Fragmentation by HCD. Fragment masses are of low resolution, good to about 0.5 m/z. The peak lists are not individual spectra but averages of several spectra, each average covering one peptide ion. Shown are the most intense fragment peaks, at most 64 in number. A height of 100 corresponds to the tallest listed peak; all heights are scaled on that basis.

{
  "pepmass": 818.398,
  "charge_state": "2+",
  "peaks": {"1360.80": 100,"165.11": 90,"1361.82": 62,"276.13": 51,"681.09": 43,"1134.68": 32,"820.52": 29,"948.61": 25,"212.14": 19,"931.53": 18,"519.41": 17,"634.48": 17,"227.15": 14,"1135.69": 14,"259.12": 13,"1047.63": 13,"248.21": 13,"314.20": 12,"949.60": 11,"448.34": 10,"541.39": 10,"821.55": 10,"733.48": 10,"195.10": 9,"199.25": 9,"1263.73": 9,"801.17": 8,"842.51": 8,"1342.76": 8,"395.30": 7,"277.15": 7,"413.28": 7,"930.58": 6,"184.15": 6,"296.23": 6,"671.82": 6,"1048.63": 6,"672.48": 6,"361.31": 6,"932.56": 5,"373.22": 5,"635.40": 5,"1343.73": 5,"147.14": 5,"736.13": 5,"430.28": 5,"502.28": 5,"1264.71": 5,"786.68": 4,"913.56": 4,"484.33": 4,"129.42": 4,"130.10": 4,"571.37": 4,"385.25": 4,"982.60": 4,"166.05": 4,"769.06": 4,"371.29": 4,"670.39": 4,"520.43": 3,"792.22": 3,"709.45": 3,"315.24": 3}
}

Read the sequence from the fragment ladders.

Precursor neutral mass is 1634.781 Da (m/z 818.398, charge state 2+).

y series, C-terminal residue first, counted from water plus a proton (19.018):
y1 147.14: +128.12 = K/Q
y3 361.31: +214.17 = a mass that would fit D + V, or L/I + T
y4 448.34: +87.03 = S
y5 519.41: +71.07 = A
y6 634.48: +115.07 = D
y7 733.48: +99.00 = V
y8 820.52: +87.04 = S
y9 948.61: +128.09 = K/Q
y10 1047.63: +99.02 = V
y11 1134.68: +87.05 = S
y12 1263.73: +129.05 = E
y13 1360.80: +97.07 = P
Last y ion to MH+: 274.99 = a mass that would fit F + K/Q, or K/Q + M(+15.99)

b series, read from the N-terminus, beginning at a proton (1.007):
b2 276.13: +275.12 = a mass that would fit F + K/Q, or K/Q + M(+15.99)
b3 373.22: +97.09 = P
b4 502.28: +129.06 = E

From these steps alone: <gap 275.12>PESV(K/Q)SVDAS<gap 214.17>(K/Q).

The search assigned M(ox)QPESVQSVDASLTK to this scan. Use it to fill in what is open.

M(ox)Q accounts for the 275.12 gap (calc. 275.094).
LT accounts for the 214.17 gap (calc. 214.132).
Calculated mass 1634.782 Da; observed 1634.781 Da.

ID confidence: 0.99
Peak assignments: 130.10 = y1-NH3 | 147.14 = y1 | 248.21 = y2 or a2 | 259.12 = b2-NH3 | 276.13 = b2 | 361.31 = y3 | 373.22 = b3 | 430.28 = y4-H2O | 448.34 = y4 | 484.33 = b4-H2O | 502.28 = b4 | 519.41 = y5 | 520.43 = y5 13C | 571.37 = b5-H2O | 634.48 = y6 | 635.40 = y6 13C | 670.39 = b6-H2O | 681.09 = y13^2 | 733.48 = y7 | 820.52 = y8 | 821.55 = y8 13C | 930.58 = y9-H2O | 931.53 = y9-NH3 | 932.56 = y9-NH3 13C | 948.61 = y9 | 949.60 = y9 13C | 1047.63 = y10 | 1048.63 = y10 13C | 1134.68 = y11 | 1135.69 = y11 13C | 1263.73 = y12 | 1264.71 = y12 13C | 1342.76 = y13-H2O | 1360.80 = y13 | 1361.82 = y13 13C